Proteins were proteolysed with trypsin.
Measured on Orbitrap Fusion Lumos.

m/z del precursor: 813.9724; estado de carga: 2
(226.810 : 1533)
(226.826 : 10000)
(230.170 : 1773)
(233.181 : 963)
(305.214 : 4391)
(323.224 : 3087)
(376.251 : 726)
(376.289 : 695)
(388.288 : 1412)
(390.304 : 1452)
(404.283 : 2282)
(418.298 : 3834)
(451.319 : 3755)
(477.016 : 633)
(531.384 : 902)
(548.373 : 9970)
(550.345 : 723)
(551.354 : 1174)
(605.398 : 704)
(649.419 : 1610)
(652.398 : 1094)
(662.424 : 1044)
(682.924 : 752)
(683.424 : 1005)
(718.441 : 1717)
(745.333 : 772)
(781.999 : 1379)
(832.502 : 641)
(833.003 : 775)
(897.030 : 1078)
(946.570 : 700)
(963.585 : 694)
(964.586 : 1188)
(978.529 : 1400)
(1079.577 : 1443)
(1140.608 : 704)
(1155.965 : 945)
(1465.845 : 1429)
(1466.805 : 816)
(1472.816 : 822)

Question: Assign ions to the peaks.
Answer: y1 +K(+304.21) = 451.319, y2 +P = 548.373, y3 +T = 649.419, b1 +(+304.21)-V = 404.283, b2 +F = 551.354, b3 +T = 652.398, b5 +YY = 978.529, b6 +T = 1079.577, a1 = 376.289, whole tag = 305.214

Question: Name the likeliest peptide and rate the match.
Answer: (+304.21)-VFTYYTPK(+304.21) 0.99